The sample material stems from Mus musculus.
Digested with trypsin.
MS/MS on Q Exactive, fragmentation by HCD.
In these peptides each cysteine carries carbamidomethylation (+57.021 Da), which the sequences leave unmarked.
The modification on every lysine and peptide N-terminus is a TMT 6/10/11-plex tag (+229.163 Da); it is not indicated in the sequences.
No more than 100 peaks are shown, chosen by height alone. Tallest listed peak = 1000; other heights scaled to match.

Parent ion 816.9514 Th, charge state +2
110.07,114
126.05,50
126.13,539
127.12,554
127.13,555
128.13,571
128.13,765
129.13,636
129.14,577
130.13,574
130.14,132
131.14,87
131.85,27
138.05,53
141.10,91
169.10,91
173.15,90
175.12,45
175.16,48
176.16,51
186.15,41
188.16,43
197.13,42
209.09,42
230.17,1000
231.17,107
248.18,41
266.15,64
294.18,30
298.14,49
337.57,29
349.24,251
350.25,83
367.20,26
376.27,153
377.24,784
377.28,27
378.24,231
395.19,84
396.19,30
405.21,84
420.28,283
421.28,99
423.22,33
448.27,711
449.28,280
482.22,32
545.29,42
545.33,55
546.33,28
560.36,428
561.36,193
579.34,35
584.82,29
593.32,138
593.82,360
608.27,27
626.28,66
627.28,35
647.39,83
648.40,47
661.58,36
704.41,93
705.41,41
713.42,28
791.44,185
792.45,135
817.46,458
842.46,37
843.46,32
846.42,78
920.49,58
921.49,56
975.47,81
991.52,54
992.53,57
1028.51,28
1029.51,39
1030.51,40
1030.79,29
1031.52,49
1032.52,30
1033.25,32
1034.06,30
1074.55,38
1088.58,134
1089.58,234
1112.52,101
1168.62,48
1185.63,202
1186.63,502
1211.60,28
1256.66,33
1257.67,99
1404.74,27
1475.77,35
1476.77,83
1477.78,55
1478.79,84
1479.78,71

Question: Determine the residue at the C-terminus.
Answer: It is lysine (K).

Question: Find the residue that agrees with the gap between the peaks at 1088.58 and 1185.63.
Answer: The spacing comes out at 97.05. That corresponds to proline (P), residue mass 97.05.

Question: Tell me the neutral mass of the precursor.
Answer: With 1.00728 as the proton mass, (m/z − 1.00728) × 2 = 1631.888 Da.

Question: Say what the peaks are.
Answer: 230.17 intact tag, 377.24 b(1), 128.13 tag reporter, 448.27 b(2), 129.13 tag reporter, 129.14 tag reporter, 130.13 tag reporter, 128.13 tag reporter, 127.13 tag reporter, 127.12 tag reporter, 126.13 tag reporter, 560.36 y(3), 420.28 a(2), 449.28 b(2) iso1, 349.24 a(1), 378.24 b(1) iso1, 1185.63 y(10), 561.36 y(3) iso1, 791.44 y(6), 376.27 y(1), 593.32 y(10)++, 792.45 y(6) iso1, 1088.58 y(9), 130.14 tag reporter, 231.17 intact tag iso1, 421.28 a(2) iso1, 704.41 y(5), 141.10 internal-AP-CO, 169.10 internal-AP, 131.14 tag reporter, 395.19 internal-PPAE, 647.39 y(4), 350.25 a(1) iso1, 266.15 internal-APP, 920.49 y(7), 992.53 y(8) iso1, 921.49 y(7) iso1, 545.33 b(3), 991.52 y(8), 298.14 internal-PAE, 648.40 y(4) iso1, 705.41 y(5) iso1, 842.46 b(6), 1256.66 y(11), 843.46 b(6) iso1, 482.22 internal-PPAES, 396.19 internal-PPAE iso1, 713.42 b(5), 546.33 b(3) iso1, 377.28 y(1) iso1

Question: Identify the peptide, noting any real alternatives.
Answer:
1. FAPPAESGSPSK (secure)